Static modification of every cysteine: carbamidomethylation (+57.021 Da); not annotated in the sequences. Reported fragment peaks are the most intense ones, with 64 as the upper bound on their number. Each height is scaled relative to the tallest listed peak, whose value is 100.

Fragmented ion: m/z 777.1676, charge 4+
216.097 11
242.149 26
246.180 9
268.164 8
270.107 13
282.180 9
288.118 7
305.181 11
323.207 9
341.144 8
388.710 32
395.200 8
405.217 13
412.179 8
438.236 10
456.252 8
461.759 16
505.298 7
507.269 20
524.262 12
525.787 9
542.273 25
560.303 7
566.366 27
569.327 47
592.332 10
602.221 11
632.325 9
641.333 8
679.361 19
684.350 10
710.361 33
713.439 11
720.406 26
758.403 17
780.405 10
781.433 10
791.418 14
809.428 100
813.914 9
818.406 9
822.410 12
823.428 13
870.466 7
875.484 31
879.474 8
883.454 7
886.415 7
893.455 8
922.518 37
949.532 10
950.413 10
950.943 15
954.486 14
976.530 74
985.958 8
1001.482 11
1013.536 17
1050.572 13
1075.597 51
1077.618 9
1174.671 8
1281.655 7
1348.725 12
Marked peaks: internal-QS 216.097, internal-LQ 242.149, internal-PAV 268.164, y3 305.181, y8²⁺ 388.710, b4 395.200, b8²⁺ 405.217, b9²⁺ 461.759, y5 505.298, b5-H2O 524.262, b10²⁺ 525.787, b5 542.273, b11-H2O²⁺ 560.303, y6 592.332, b13-H2O²⁺ 632.325, b13²⁺ 641.333, y7 679.361, b7 710.361, y8-H2O 758.403, a8 781.433, b8-H2O 791.418, b8 809.428, b16-H2O²⁺ 813.914, b17-H2O²⁺ 870.466, y9 875.484, b17²⁺ 879.474, b9 922.518, y10 976.530, b10 1050.572, y11 1075.597, y12 1174.671, b13 1281.655, y14 1348.725
ID: GVHTFPAVLQSSGLYSLSSVVTVPSSSLGTK
Estimated probability: 99%
Monoisotopic mass: 3104.6394 Da
Explained intensity: 63%
Bonds covered: 17 of 30
From protein: Immunoglobulin heavy constant gamma 4 (IGHG4, P01861)
Precursor neutral mass: 3104.641 Da

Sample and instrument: Taxon: Homo sapiens. Sample conditions: material: serum antibodies; extract: desmoglein affinity-purified (bound) fraction; method: LC-MS/MS, Q Exactive Plus. For these spectra the fragmentation method was HCD.